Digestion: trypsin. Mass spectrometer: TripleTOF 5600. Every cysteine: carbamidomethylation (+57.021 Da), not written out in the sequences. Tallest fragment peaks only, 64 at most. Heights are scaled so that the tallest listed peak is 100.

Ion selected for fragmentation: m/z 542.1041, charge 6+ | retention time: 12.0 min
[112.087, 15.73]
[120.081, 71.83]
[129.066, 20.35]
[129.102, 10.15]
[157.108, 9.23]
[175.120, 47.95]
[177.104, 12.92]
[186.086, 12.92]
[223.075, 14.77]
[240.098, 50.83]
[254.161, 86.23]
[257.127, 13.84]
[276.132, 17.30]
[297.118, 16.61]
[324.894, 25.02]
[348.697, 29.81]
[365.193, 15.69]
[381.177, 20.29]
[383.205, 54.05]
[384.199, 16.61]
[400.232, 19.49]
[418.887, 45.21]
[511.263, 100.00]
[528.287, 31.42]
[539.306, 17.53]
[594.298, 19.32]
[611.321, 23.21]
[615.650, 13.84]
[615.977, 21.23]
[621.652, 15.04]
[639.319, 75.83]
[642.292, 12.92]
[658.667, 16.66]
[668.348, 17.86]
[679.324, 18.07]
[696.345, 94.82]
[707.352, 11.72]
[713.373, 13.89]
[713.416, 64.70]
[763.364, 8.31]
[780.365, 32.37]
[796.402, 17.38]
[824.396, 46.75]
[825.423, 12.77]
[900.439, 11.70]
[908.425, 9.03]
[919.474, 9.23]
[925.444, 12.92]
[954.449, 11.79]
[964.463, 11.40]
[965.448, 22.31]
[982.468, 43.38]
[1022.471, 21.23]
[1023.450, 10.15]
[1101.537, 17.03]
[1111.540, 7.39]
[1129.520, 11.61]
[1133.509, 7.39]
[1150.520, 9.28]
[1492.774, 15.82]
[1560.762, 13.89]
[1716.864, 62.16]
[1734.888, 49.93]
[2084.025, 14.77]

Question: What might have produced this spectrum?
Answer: RPEQQGQTGFQQQGGQGEGRPPADRRPER (near certain)

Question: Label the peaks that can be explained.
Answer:
- b4, 511.26
- b6, 696.35
- b2, 254.16
- b5, 639.32
- immonium F, 120.08
- y5, 713.42
- y16-H2O, 1716.86
- b3, 383.21
- y16, 1734.89
- y1, 175.12
- b7, 824.40
- b9, 982.47
- y5-NH3^2+, 348.70
- b9-NH3, 965.45
- internal PPAD, 381.18
- b6-NH3, 679.32
- a6, 668.35
- y4-H2O, 539.31
- a7, 796.40
- y13, 1492.77
- immonium R-NH3, 112.09
- y9^3+, 365.19
- y17^3+, 621.65
- internal QQ, 257.13
- internal QG, 186.09
- b8, 925.44
- b10, 1129.52
- b9-H2O, 964.46
- y1-H2O, 157.11
- b8-NH3, 908.43
- b10-H2O, 1111.54

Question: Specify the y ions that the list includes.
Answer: y1, y5, y9, y13, y16 and y17.